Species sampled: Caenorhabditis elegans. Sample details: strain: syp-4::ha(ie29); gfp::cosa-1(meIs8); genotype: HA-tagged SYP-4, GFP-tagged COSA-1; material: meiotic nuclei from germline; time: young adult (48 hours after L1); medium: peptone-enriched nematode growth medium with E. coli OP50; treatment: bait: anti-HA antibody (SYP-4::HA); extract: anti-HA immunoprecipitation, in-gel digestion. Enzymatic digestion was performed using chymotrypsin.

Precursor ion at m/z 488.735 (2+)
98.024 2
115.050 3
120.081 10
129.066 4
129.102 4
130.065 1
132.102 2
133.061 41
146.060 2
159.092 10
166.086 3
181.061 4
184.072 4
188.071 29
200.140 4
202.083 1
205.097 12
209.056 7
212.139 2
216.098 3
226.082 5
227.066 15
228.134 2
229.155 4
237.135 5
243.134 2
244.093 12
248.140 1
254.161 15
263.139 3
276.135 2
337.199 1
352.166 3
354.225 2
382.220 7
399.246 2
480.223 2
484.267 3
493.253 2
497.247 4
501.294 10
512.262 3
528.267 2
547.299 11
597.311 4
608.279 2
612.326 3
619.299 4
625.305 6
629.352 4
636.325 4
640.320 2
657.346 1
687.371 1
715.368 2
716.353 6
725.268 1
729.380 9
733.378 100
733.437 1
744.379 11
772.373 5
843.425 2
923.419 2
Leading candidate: DQPRQFW, firm, 99%
Modified residues: none | Chemical formula: C45H61N13O12 | Monoisotopic mass: 975.4563 Da | Protein: Peroxisomal catalase 1 (ctl-2, Q27487) | Location: 436-442 | Neutral mass: 975.455 Da | Residues the ladder does not order: D1-Q2
Marked peaks:
- imm. F, 120.081
- imm. W, 159.092
- y_1, 205.097
- a_2, 216.098
- b_2-H2O, 226.082
- b_2-NH3, 227.066
- b_2, 244.093
- internal-QF-CO, 248.140
- internal-PR, 254.161
- internal-QF, 276.135
- y_2, 352.166
- internal-QPR, 382.220
- y_3, 480.223
- b_4, 497.247
- a_5, 597.311
- b_5-NH3, 608.279
- y_4-NH3, 619.299
- b_5, 625.305
- y_4, 636.325
- y_5-NH3, 716.353
- y_5, 733.378
- a_6, 744.379
- b_6, 772.373